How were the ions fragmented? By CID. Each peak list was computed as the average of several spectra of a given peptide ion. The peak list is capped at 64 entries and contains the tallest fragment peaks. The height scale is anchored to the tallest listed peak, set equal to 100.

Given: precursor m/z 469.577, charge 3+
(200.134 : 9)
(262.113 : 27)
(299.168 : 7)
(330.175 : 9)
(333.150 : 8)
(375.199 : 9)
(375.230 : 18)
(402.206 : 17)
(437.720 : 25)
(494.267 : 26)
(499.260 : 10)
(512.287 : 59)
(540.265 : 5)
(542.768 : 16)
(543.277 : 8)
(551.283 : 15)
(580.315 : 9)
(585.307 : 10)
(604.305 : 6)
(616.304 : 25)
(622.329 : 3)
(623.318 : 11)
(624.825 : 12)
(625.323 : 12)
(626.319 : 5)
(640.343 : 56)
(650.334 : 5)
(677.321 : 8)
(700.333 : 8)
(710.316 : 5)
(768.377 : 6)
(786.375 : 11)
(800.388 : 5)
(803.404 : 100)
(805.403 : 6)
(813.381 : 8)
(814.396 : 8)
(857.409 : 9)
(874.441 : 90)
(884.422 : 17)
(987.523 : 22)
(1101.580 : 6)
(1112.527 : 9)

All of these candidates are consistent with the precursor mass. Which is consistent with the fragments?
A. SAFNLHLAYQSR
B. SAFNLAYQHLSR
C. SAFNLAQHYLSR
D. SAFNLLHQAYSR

(B)
For the b and y ions, the match counts are 7 for A, 13 for B, 11 for C and 7 for D.

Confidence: 99%
Assigned peaks: 803.404 y6; 874.441 y7; 512.287 y4; 640.343 y5; 262.113 internal-FN; 494.267 y8^2+; 437.720 y7^2+; 616.304 y10-NH3^2+; 987.523 y8; 375.230 y3; 402.206 y6^2+; 542.768 y9-NH3^2+; 551.283 y9^2+; 625.323 y10^2+ isotope; 624.825 y10^2+; 623.318 y5-NH3; 786.375 y6-NH3; 375.199 internal-FNL; 857.409 y7-NH3; 543.277 y9-NH3^2+ isotope; 333.150 internal-AFN; 299.168 internal-NLA; 1101.580 y9; 604.305 b6; 622.329 y5-H2O